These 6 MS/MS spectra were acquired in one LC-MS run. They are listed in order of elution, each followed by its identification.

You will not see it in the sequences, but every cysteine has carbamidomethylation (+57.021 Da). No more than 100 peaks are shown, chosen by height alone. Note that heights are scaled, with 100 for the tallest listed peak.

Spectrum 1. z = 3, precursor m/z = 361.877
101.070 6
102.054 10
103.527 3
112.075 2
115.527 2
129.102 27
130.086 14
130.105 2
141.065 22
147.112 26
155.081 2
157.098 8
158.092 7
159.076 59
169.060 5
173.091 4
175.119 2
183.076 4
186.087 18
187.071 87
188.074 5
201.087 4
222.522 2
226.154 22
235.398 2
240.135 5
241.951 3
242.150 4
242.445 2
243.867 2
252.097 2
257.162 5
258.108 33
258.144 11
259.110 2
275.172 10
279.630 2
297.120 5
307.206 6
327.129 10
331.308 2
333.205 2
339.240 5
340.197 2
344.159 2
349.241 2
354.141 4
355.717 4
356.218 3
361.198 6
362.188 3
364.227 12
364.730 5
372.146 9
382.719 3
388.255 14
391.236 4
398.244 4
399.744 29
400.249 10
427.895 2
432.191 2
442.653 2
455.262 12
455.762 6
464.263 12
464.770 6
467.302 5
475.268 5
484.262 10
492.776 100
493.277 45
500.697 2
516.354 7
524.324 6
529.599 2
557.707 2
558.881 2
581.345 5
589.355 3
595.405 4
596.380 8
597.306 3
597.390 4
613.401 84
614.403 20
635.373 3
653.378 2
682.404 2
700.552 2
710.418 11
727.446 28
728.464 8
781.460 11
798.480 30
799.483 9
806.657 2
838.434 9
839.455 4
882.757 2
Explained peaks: imm. Q (101.070), imm. E (102.054), a2 (129.102), y1-NH3 (130.086), a2 13C (130.105), y1 (147.112), b2 (157.098), internal-AN-CO (158.092), internal-GE-CO (159.076), internal-GE-H2O (169.060), internal-EA-CO (173.091), internal-EA-H2O (183.076), internal-AN (186.087), internal-GE (187.071), internal-GE 13C (188.074), internal-EA (201.087), internal-PK (226.154), internal-LQ (242.150), y2-H2O (257.162), internal-GEA (258.108), a3 (258.144), internal-GEA 13C (259.110), y2 (275.172), y5++ (307.206), internal-PKL (339.240), internal-NPK (340.197), y6-NH3++ (355.717), y6-NH3++ 13C (356.218), y6++ (364.227), y6++ 13C (364.730), y3 (388.255), y7-NH3++ (391.236), y7++ (399.744), y7++ 13C (400.249), y8-H2O++ (455.262), y8-H2O++ 13C (455.762), y8++ (464.263), y9-NH3++ (484.262), y9++ (492.776), y9++ 13C (493.277), y4 (516.354), y5-NH3 (596.380), y5 (613.401), y5 13C (614.403), y6-NH3 (710.418), y6 (727.446), y7-NH3 (781.460), y7 (798.480), y7 13C (799.483)
Matches:
- VGEANPKLQK (99%)
Monoisotopic mass: 1082.6084 Da; Bond coverage: 9 of 9; Neutral mass: 1082.609 Da

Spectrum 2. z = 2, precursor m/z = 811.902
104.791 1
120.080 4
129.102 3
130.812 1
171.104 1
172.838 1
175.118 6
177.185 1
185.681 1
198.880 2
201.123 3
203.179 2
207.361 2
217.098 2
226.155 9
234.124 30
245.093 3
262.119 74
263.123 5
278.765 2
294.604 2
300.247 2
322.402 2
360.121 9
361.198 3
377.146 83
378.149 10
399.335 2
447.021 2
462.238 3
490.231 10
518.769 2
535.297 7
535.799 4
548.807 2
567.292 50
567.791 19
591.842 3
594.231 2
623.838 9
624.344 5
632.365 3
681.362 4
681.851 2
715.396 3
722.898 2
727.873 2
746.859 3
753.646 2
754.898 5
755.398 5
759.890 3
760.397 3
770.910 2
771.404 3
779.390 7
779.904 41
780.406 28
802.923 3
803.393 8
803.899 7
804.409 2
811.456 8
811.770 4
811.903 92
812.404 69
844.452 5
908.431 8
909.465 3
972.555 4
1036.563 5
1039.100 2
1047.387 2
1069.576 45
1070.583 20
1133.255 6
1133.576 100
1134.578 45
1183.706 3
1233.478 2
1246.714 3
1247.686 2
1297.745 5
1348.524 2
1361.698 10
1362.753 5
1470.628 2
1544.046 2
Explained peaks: imm. F (120.080), y1 (175.118), internal-PK (226.155), a2 (234.124), b2-NH3 (245.093), b2 (262.119), b2 13C (263.123), b3-NH3 (360.121), y2 (361.198), b3 (377.146), b3 13C (378.149), a4 (462.238), b4 (490.231), y8++ (518.769), y9-CH4SO++ (535.297), y9-CH4SO++ 13C (535.799), y9++ (567.292), y9++ 13C (567.791), y10++ (623.838), y10++ 13C (624.344), y6 (779.390), precursor-CH4SO++ (779.904), precursor-CH4SO++ 13C (780.406), precursor-NH3++ (803.393), precursor-NH3++ 13C (803.899), precursor++ (811.903), precursor++ 13C (812.404), y7 (908.431), y9-CH4SO (1069.576), y9-CH4SO 13C (1070.583), y9 (1133.576), y9 13C (1134.578), y11 (1361.698)
Matches:
- NFDIPKEM(+15.99)TGIWR (99%)
Monoisotopic mass: 1621.7923 Da; Bond coverage: 8 of 12; Neutral mass: 1621.789 Da

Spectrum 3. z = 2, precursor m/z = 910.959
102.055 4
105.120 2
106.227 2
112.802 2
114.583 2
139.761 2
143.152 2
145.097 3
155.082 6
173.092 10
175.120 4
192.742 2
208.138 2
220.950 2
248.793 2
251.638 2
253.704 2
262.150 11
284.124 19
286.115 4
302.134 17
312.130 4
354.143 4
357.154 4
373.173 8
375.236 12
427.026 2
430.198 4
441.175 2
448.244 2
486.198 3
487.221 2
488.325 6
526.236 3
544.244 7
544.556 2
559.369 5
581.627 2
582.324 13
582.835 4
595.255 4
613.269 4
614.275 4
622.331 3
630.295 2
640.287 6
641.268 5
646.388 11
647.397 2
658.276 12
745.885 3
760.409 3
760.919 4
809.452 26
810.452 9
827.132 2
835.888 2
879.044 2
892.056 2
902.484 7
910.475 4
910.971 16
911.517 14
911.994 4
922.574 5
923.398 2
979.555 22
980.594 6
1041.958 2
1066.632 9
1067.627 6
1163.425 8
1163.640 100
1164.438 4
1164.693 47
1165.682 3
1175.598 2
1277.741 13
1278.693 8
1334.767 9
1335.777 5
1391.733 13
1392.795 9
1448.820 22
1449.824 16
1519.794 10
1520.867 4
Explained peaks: imm. E (102.055), a2 (145.097), b2-H2O (155.082), b2 (173.092), y1 (175.120), y2 (262.150), b3-H2O (284.124), internal-GGGN (286.115), b3 (302.134), b4 (373.173), y3 (375.236), b5 (430.198), b6 (487.221), y4 (488.325), b7-H2O (526.236), b7 (544.244), y11++ (582.324), y6 (646.388), b8 (658.276), y16++ (760.409), y7 (809.452), y7 13C (810.452), y9 (979.555), y11 (1163.640), y14 (1391.733), y16 (1519.794)
Matches:
- ATEAGGGNPSGIYSAIISR (99%)
Monoisotopic mass: 1819.9064 Da; Bond coverage: 14 of 18; Neutral mass: 1819.903 Da

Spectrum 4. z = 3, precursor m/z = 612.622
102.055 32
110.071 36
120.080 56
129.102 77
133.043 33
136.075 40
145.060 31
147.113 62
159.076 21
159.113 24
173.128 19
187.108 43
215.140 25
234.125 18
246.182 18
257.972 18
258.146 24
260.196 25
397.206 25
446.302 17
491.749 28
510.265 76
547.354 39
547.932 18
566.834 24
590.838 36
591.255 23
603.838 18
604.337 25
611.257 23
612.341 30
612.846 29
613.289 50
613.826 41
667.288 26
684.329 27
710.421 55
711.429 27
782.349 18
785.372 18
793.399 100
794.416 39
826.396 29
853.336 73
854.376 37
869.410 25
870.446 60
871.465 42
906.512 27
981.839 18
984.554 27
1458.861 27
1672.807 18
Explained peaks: imm. E (102.055), imm. F (120.080), y1-H2O (129.102), imm. C(cam) (133.043), imm. Y (136.075), y1 (147.113), a2 (159.076), y4-NH3++ (215.140), y2 (260.196), y4 (446.302), y5 (547.354), b5 (591.255), y6 (710.421), y6 13C (711.429), b7 (853.336), y7 (870.446)
Matches:
- DAKM(+15.99)EFDICYTSVLK (99%)
Monoisotopic mass: 1834.8481 Da; Bond coverage: 8 of 14; Neutral mass: 1834.844 Da

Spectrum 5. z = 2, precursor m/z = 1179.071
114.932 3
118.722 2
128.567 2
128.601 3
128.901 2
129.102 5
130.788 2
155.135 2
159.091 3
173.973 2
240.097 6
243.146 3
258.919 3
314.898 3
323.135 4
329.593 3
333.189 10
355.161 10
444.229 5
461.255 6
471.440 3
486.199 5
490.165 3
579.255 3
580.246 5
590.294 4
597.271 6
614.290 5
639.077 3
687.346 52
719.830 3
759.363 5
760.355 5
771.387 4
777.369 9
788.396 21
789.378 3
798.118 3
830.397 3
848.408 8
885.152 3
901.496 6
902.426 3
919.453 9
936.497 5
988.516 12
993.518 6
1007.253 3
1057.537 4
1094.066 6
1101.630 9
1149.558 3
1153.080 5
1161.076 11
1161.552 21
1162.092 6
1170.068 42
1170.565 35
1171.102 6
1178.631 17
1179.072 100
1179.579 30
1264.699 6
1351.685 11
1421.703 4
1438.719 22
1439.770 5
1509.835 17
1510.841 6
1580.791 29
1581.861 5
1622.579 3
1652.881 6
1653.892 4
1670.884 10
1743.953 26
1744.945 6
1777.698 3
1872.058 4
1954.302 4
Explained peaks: y1-H2O (129.102), imm. W (159.091), b2-H2O (240.097), internal-NK (243.146), y2 (333.189), internal-PEQ (355.161), y3-NH3 (444.229), y3 (461.255), b4 (486.199), y4 (590.294), b5-NH3 (597.271), b5 (614.290), y5 (687.346), b13-H2O++ (719.830), b6 (777.369), y6 (788.396), b7-H2O (830.397), b7 (848.408), y7 (901.496), y16++ (936.497), y8 (988.516), y17++ (993.518), precursor-H2O++ (1170.068), precursor-H2O++ 13C (1170.565), precursor++ (1179.072), precursor++ 13C (1179.579), y11 (1351.685), y12-NH3 (1421.703), y12 (1438.719), y14 (1580.791)
Matches:
- (+42.01)-QSNNKYAASSYLSLTPEQWK (99%)
Monoisotopic mass: 2356.1335 Da; Bond coverage: 14 of 19; Neutral mass: 2356.127 Da

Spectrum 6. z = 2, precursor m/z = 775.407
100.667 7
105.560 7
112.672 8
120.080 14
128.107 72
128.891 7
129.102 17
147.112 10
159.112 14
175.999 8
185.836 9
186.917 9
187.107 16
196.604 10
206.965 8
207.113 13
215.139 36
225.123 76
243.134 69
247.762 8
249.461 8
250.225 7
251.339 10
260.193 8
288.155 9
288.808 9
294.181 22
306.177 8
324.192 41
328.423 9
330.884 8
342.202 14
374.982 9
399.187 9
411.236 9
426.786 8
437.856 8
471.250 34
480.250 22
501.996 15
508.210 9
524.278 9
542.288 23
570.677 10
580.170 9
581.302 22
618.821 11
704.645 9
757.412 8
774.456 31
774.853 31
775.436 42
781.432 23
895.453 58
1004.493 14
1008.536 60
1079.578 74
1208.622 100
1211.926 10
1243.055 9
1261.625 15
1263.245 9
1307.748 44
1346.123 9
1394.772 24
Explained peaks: imm. F (120.080), a1 (128.107), y1-H2O (129.102), y1 (147.112), internal-SV-CO (159.112), internal-SV (187.107), a2 (215.139), b2-H2O (225.123), b2 (243.134), y2 (294.181), b3-H2O (324.192), b3 (342.202), b4 (471.250), y4 (480.250), b5-H2O (524.278), b5 (542.288), y5 (581.302), y8 (895.453), y9 (1008.536), y10 (1079.578), y11 (1208.622)
Matches:
- (+42.01)-LSVEALNSLTGEFK (99%)
Monoisotopic mass: 1548.8035 Da; Bond coverage: 9 of 13; Neutral mass: 1548.799 Da

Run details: The sample material stems from Homo sapiens. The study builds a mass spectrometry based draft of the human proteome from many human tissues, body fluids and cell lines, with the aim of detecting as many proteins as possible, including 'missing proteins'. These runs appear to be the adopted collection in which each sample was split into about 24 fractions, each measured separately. The digest was prepared with trypsin. Fragmentation | HCD.